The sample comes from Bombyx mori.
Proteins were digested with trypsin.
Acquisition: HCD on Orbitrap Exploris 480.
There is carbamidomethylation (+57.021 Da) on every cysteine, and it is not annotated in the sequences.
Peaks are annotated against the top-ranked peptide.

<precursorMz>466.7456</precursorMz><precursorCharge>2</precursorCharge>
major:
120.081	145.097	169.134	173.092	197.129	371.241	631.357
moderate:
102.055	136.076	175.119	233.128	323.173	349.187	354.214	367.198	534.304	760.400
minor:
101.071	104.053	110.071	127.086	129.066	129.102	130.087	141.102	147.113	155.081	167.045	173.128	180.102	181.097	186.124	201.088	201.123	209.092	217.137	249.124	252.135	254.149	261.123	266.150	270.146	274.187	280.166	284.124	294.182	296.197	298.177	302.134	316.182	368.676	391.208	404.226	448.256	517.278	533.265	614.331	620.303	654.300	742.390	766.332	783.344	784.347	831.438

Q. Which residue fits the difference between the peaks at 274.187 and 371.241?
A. Taking the difference yields 97.054, in agreement with proline (P), residue mass 97.053.

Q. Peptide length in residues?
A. It has 8 residues.

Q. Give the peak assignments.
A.
175.119 → y1
274.187 → y2
371.241 → y3
534.304 → y4
631.357 → y5
316.182 → y5²⁺
760.400 → y6
831.438 → y7
173.092 → b2
302.134 → b3
354.214 → y3-NH3
517.278 → y4-NH3
614.331 → y5-NH3
742.390 → y6-H2O
155.081 → b2-H2O
284.124 → b3-H2O
145.097 → a2
169.134 → int PV-CO
197.129 → int PV
201.088 → int AE
233.128 → int PY-CO
261.123 → int PY
102.055 → immonium E
136.076 → immonium Y

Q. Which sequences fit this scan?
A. TAEPYPVR
ID confidence: near certain, 99%

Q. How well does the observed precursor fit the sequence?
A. Calculated m/z: 466.7454; error: +0.3 ppm.